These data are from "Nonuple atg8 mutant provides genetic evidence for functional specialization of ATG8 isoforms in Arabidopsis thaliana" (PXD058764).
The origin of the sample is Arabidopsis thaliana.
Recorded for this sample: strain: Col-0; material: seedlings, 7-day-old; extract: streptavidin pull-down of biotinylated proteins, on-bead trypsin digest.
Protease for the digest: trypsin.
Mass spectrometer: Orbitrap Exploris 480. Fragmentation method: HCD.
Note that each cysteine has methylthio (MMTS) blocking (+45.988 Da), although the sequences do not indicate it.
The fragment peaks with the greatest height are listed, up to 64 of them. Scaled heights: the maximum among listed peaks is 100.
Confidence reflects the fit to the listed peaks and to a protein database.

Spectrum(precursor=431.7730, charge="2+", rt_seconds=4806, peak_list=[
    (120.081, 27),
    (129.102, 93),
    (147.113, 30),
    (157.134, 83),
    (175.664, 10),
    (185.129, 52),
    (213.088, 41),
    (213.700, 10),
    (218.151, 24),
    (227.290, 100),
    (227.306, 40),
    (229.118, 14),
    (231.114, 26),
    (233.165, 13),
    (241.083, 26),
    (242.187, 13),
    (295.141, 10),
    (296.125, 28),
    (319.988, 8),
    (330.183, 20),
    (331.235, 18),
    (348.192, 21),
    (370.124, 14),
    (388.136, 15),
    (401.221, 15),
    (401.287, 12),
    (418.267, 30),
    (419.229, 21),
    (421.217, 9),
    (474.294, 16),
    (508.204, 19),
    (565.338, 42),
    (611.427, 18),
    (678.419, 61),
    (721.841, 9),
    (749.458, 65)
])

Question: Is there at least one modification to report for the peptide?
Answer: Nope.

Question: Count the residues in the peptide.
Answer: 8 residues.

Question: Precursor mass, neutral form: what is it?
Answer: Subtract 1.00728 from the m/z and multiply the result by 2: 861.531 Da.

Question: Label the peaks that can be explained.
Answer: immonium F 120.081, y1-H2O 129.102, y1 147.113, a2 157.134, b2 185.129, y2 218.151, LFS-H2O internal 330.183, y3 331.235, LFS internal 348.192, y4 418.267, ALFS internal 419.229, y5 565.338, y6 678.419, y7 749.458

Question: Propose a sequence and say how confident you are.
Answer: IALFSLAK [99%]

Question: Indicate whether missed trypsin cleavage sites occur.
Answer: No missed sites.

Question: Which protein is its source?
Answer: Serine/threonine-protein kinase TIO (TIO, Q2QAV0), residues 1268 to 1275 (shared; other genes: 1).

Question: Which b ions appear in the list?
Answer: b2.